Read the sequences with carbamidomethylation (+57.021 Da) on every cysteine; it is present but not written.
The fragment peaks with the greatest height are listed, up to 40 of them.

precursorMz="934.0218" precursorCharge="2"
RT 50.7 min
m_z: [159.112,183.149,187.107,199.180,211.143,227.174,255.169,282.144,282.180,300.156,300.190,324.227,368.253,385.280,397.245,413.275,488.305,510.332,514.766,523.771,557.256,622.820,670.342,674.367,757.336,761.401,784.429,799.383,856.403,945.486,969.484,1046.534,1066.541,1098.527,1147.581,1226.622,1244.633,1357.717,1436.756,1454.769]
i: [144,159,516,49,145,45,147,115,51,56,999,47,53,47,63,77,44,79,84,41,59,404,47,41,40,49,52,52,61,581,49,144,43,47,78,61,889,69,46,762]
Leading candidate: SVLLPLPTTPSSGEVLEK - almost certain
Molecular formula: C84H143N19O28
Share of listed intensity explained: 91%
Bond coverage: 11 of 17
What each peak is: 300.190 b3 | 1244.633 y12 | 1454.769 y14 | 945.486 y9 | 187.107 b2 | 622.820 y12++ | 183.149 LP-CO internal | 211.143 LP internal | 159.112 a2 | 1046.534 y10 | 282.144 PTT-H2O internal | 514.766 y10-H2O++ | 510.332 b5 | 1147.581 y11 | 413.275 b4 | 1357.717 y13 | 1226.622 y12-H2O | 557.256 PSSGEV internal | 300.156 PTT internal | 784.429 y15++ | 282.180 b3-H2O | 199.180 LL-CO internal | 761.401 y7 | 324.227 LLP internal | 385.280 a4 | 1436.756 y14-H2O | 227.174 LL internal | 488.305 y4 | 523.771 y10++ | 674.367 y6

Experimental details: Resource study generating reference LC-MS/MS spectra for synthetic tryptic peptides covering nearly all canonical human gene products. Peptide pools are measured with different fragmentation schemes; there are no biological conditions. Sample conditions: run type: standard. The spectra were recorded with HCD fragmentation. The sample consists of synthetic peptides.